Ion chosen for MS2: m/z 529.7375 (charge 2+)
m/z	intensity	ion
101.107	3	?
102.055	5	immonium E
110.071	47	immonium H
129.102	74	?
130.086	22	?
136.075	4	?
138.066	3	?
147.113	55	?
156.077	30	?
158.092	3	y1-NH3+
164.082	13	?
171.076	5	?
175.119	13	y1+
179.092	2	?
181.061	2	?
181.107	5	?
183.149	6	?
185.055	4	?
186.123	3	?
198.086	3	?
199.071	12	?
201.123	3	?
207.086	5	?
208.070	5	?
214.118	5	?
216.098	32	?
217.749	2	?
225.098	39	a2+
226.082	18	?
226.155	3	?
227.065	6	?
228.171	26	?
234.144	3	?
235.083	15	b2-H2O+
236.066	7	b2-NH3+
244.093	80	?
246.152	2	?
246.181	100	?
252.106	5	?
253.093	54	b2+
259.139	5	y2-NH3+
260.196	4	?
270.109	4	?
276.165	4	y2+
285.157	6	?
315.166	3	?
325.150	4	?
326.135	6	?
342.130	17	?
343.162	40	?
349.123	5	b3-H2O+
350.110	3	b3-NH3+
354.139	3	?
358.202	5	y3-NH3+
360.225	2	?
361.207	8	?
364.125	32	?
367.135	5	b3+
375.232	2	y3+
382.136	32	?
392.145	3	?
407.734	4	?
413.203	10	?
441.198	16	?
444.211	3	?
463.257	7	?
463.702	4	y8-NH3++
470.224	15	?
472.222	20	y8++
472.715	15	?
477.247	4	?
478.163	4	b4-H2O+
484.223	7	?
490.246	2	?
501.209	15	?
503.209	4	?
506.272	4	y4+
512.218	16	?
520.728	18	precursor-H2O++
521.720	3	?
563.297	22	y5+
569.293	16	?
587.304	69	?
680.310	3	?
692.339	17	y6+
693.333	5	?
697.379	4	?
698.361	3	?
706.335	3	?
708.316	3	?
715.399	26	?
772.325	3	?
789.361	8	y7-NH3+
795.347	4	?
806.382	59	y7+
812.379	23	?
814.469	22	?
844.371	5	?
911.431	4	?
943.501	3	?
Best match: N[Deamidated]HNEGMVTR
Estimated probability: 98%
Modified residues: deamidation on N1 | Elemental formula: C41H67N15O16S | Monoisotopic mass: 1057.4611 Da | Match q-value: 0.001 | Source protein: Secretogranin-1 (CHGB, P05060) | Protein's organism: Homo sapiens | Precursor neutral mass: 1057.460 Da

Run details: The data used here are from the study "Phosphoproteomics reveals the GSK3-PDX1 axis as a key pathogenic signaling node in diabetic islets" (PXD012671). The study covers Homo sapiens and Mus musculus. SDC lysis, single-step reduction/alkylation, tryptic digestion (iST); phosphopeptides enriched with TiO2 (EasyPhos); single-run LC-MS/MS without prefractionation on Q Exactive. The sample: material: pancreatic islets. Protein digestion was performed with trypsin. Which instrument and fragmentation? Q Exactive and HCD.